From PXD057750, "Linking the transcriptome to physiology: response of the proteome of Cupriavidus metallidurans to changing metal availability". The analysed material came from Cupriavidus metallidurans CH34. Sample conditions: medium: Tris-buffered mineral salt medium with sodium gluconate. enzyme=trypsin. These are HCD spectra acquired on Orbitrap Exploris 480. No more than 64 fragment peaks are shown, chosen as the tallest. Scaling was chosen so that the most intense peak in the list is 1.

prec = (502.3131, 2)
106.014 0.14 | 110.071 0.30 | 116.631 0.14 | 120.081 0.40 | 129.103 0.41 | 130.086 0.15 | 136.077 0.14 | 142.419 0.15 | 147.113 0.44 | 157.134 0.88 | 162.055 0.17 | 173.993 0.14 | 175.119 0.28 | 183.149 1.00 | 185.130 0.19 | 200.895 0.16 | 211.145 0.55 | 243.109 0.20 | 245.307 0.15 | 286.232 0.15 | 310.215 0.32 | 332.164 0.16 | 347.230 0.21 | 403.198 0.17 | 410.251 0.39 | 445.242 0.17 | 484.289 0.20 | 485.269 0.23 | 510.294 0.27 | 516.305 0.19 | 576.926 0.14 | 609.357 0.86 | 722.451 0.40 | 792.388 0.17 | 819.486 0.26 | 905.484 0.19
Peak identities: 147.113 [y1 +K]; 347.230 [y3 +SL]; 510.294 [y4 +Y]; 609.357 [y5 +V]; 722.451 [y6 +I]; 819.486 [y7 +P]; 410.251 [y7 2+]; 185.130 [b2 +AI]; 129.103 [y1-H2O]; 130.086 [y1-NH3]; 157.134 [a2]; 310.215 [int PIV]; 136.077 [imm Y]
Sequence: AIPIVYSLK
How sure: 0.99
Modifications: none
Elemental formula: C49H82N10O12
Monoisotopic mass: 1002.6114 Da
Error: +0.3 ppm
Protein: Type-4 fimbrial biogenesis pilY1-related protein (Rmet_0192, Q1LRZ8)
Position in protein: 309-317
Observed mass: 1002.612 Da
Order taken from the database: A1-I2, S7-L8